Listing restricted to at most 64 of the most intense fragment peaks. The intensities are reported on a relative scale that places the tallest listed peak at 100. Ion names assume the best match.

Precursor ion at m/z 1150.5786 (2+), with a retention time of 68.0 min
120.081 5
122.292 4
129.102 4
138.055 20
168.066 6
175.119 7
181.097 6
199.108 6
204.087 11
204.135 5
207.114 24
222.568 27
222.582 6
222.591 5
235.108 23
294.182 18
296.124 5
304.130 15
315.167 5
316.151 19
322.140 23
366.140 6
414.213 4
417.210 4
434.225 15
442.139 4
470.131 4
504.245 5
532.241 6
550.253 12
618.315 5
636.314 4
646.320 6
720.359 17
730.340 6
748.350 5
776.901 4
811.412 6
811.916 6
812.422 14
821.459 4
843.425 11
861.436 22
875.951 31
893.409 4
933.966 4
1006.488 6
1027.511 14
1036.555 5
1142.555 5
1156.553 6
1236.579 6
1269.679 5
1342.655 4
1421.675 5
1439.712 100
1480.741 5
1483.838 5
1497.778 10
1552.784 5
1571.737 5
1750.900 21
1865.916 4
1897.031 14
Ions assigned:
y2	204.135
y4	434.225
y7	812.422
y9	1027.511
y10	1156.553
y12	1342.655
y13	1439.712
y13^2	720.359
y14	1552.784
y14^2	776.901
y16	1750.900
y16^2	875.951
y17	1865.916
b2	235.108
b3	322.140
b5	550.253
b7	748.350
b8	861.436
b17^2	933.966
y1-18	129.102
y3-18	315.167
y3-17	316.151
b3-18	304.130
b4-18	417.210
b5-18	532.241
b7-18	730.340
b8-18	843.425
a2	207.114
internal PT-18	181.097
internal PT	199.108
immonium F	120.081
Assignment: SFSLDPTLPSVESQHQITEGK
Posterior probability: 99%
Elemental formula: C100H158N26O36
Intensity explained: 65%
Bond coverage: 12 of 20
From protein: Probable E3 ubiquitin-protein ligase HERC1 (HERC1, Q15751)
Protein's organism: Homo sapiens

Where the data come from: The biological source of the sample is Homo sapiens. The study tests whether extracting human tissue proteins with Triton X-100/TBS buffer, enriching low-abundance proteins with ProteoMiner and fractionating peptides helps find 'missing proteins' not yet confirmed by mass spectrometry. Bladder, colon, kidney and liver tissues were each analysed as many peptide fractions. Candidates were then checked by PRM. Conditions of this sample: material: bladder tissue; method: LC-MS/MS, Q Exactive HF. Fragmented by HCD.